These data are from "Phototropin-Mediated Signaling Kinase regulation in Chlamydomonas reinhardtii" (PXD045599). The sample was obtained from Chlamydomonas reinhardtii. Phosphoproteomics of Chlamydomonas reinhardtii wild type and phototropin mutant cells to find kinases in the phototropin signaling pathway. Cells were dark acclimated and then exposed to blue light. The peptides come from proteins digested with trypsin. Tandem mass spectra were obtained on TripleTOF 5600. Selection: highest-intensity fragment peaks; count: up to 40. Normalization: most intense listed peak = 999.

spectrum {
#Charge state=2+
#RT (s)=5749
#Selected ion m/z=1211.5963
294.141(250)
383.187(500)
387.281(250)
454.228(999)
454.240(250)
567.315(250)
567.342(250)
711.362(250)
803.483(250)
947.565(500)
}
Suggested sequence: [Gln->pyro-Glu]-QSIAALLDDGDYDDGSYGPVLVR (low, 60%); another sequence or form (low, 40%)
Fragment ions: 294.141 [b3-H2O]; 383.187 [b4]; 454.228 [b5]; 567.315 [b6]; 803.483 [y7]